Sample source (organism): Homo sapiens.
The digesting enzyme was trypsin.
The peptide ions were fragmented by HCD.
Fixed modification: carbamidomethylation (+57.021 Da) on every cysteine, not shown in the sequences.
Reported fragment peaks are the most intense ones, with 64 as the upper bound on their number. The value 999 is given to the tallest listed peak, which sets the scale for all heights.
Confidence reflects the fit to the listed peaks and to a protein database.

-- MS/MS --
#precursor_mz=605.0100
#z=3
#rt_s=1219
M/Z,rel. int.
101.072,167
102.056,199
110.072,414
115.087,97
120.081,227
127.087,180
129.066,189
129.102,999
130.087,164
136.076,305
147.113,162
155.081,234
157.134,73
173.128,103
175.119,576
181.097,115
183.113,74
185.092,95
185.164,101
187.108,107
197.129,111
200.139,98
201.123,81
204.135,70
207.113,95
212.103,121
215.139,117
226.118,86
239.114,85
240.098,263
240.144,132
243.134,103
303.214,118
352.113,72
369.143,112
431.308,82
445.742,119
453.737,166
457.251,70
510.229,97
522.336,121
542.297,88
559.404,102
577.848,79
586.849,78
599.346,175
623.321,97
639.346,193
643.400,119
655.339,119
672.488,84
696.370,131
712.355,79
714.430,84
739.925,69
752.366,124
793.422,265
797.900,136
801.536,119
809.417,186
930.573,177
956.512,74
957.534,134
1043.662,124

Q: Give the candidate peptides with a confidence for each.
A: QQEAALELEELKKKR (confidence 99%)

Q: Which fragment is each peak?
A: 175.12 [y1], 303.21 [y2], 431.31 [y3], 559.40 [y4], 672.49 [y5], 801.54 [y6], 930.57 [y7], 1043.66 [y8], 522.34 [y8++], 586.85 [y9++], 643.40 [y10++], 714.43 [y12++], 577.85 [y9-H2O++], 239.11 [b2-H2O], 240.10 [b2-NH3], 369.14 [b3-NH3], 510.23 [b5-H2O], 623.32 [b6-H2O], 752.37 [b7-H2O], 101.07 [a1], 599.35 [p-NH3+++], 102.06 [E immonium]

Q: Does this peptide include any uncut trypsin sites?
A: Missed cleavage count: 3; located after K12, K13 and K14.

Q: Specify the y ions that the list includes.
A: y1, y2, y3, y4, y5, y6, y7, y8, y9, y10 and y12.

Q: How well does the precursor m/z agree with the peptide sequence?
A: theoretical_mz=605.0108; error=-1.3 ppm.